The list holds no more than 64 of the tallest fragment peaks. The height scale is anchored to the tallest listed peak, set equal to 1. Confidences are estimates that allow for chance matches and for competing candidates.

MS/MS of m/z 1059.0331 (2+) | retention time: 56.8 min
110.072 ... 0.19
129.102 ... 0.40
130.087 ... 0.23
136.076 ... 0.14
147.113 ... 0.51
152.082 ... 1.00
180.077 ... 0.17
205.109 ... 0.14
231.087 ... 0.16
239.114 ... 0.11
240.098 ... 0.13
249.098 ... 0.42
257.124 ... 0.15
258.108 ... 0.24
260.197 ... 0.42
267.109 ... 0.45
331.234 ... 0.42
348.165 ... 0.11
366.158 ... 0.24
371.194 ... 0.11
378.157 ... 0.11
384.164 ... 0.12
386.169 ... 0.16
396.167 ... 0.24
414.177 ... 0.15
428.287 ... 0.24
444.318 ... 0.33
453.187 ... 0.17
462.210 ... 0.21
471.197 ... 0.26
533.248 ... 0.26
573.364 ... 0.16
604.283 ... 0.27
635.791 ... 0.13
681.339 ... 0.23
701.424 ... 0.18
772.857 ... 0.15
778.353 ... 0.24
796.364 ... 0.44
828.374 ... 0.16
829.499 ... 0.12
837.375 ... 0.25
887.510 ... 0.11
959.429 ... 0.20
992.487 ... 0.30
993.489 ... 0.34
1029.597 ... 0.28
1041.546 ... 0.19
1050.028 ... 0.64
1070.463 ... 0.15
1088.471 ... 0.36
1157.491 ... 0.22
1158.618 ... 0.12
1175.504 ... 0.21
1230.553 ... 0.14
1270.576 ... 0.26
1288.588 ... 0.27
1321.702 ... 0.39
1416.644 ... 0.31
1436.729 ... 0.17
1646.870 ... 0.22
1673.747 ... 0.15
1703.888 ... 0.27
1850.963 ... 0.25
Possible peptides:
1. (+42.01)-HSFGPLDYESLQQELALK, 70%
Explained peaks:
- 110.072: immonium H
- 129.102: y(1)-18
- 130.087: y(1)-17
- 136.076: immonium Y
- 147.113: y(1)
- 152.082: a(1)
- 180.077: b(1)
- 239.114: a(2)
- 240.098: internal QE-18
- 249.098: b(2)-18
- 257.124: internal QQ
- 258.108: internal QE
- 260.197: y(2)
- 267.109: b(2)
- 331.234: y(3)
- 371.194: internal QEL
- 386.169: internal QQE
- 396.167: b(3)-18
- 414.177: b(3)
- 444.318: y(4)
- 453.187: b(4)-18
- 471.197: b(4)
- 573.364: y(5)
- 635.791: b(11)-18^2
- 681.339: b(6)
- 701.424: y(6)
- 772.857: b(13)^2
- 778.353: b(7)-18
- 796.364: b(7)
- 828.374: b(14)-18^2
- 837.375: b(14)^2
- 959.429: b(8)
- 1029.597: y(9)
- 1050.028: p-18^2
- 1070.463: b(9)-18
- 1088.471: b(9)
- 1157.491: b(10)-18
- 1175.504: b(10)
- 1270.576: b(11)-18
- 1288.588: b(11)
- 1321.702: y(11)
- 1416.644: b(12)
- 1436.729: y(12)
- 1646.870: y(14)
- 1673.747: b(14)
- 1703.888: y(15)
- 1850.963: y(16)

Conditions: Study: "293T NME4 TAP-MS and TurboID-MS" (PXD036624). The specimen is from Homo sapiens. The sample: strain: HEK293T; material: cells; treatment: bait: NME4. Proteins were digested with trypsin. The peptide ions were fragmented by HCD; the mass spectrometer was Q Exactive HF.